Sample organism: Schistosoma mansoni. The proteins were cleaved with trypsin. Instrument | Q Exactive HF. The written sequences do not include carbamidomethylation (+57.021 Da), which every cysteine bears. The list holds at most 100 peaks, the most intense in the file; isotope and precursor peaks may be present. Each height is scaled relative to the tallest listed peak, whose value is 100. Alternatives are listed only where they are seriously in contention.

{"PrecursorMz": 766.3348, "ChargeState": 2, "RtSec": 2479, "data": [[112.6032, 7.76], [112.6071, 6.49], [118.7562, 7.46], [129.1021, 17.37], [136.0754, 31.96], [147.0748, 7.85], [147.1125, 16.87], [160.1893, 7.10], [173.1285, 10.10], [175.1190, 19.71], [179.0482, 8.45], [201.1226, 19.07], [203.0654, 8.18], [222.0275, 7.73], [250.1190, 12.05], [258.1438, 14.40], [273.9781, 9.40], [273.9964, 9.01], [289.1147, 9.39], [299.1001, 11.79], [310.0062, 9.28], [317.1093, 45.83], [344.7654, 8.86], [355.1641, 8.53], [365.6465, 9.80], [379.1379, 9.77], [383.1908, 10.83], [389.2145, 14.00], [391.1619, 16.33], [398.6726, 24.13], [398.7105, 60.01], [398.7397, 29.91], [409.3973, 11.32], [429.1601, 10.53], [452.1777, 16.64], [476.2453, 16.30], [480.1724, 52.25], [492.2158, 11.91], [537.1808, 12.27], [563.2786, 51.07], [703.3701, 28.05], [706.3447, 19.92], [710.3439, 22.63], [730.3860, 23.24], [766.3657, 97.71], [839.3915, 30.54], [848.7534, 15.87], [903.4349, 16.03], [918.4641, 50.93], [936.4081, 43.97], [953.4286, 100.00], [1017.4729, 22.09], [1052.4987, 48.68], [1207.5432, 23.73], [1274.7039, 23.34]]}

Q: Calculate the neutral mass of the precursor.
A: Taking the proton mass 1.00728 off the m/z and then multiplying by 2 gives 1530.655 Da.

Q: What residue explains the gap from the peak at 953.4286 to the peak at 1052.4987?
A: Subtraction gives 99.0701, which matches the residue mass of valine (V) (99.0684).

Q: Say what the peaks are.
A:
| m/z | ion |
|---|---|
| 129.1021 | y1-H2O |
| 136.0754 | immonium Y |
| 147.1125 | y1 |
| 203.0654 | b2 |
| 258.1438 | y2-NH3 |
| 289.1147 | a3 |
| 299.1001 | b3-H2O |
| 317.1093 | b3 |
| 389.2145 | y3 |
| 391.1619 | NEF internal |
| 452.1777 | a4 |
| 476.2453 | y4 |
| 480.1724 | b4 |
| 563.2786 | y5 |
| 710.3439 | y6 |
| 839.3915 | y7 |
| 936.4081 | y8-NH3 |
| 953.4286 | y8 |
| 1052.4987 | y9 |

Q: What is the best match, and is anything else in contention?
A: DSNYVNEFSSNQK [0.99]

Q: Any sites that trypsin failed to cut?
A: Count: 0.

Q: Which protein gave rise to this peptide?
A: Coiled-coil domain-containing protein 134 (A0A5K4ER37), residues 168 to 180; it is shared, with other genes numbering 1.

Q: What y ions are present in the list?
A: y1, y3, y4, y5, y6, y7, y8 and y9.

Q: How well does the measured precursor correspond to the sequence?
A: By calculation the m/z is 766.3366, which means an error of -2.4 ppm.